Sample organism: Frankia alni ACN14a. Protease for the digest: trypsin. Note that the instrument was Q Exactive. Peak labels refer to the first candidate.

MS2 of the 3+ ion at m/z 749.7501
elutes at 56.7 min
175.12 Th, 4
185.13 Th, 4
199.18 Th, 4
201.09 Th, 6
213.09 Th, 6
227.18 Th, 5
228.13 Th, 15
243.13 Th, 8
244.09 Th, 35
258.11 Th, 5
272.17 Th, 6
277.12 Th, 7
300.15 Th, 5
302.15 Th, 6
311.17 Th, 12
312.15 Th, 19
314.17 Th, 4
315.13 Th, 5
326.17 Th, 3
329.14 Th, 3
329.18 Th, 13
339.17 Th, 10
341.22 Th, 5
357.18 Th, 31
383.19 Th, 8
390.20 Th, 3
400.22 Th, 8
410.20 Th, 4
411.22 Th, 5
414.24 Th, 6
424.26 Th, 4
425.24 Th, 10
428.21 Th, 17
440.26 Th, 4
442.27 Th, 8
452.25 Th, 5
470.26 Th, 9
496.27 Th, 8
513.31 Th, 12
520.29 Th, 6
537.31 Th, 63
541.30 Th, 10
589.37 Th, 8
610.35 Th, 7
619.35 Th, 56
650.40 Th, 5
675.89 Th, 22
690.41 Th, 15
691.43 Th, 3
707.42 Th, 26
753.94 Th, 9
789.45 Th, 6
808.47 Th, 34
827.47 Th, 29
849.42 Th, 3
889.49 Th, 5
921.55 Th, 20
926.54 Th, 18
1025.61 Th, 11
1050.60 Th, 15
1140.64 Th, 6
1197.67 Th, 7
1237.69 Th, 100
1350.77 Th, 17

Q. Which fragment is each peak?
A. y1 at 175.12, internal LA at 185.13, internal LL-CO at 199.18, internal AE at 201.09, internal PD at 213.09, internal LL at 227.18, internal AGV at 228.13, internal EL at 243.13, b3 at 244.09, internal EAG at 258.11, internal GEL at 300.15, internal PDV at 312.15, internal LAE at 314.17, internal LPD at 326.17, internal AEAG at 329.14, a4 at 329.18, b4-H2O at 339.17, internal AGVL at 341.22, b4 at 357.18, internal PDVV at 411.22, y7^2 at 414.24, internal VLPD at 425.24, b5-H2O at 452.25, b5 at 470.26, y9^2 at 513.31, b6 at 541.30, y5 at 589.37, y11-H2O^2 at 610.35, y11^2 at 619.35, y12^2 at 675.89, y6 at 690.41, y14^2 at 753.94, y15^2 at 789.45, y7 at 827.47, y17^2 at 889.49, y8 at 926.54, y9 at 1025.61, y10 at 1140.64, y11 at 1237.69, y12 at 1350.77

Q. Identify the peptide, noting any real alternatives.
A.
- GGELLAEAGVLPDVVHTSLLTR (prob. 99%)
Apparently also in the isolation window: LGMFELTGLPPAPR, charge 2, m/z 749.91; its peaks: y2 at 272.17, b3 at 302.15, y4 at 440.26, y5 at 537.31, y6 at 650.40, y7 at 707.42, y8 at 808.47, b8 at 849.42, y9 at 921.55, y10 at 1050.60, y11 at 1197.67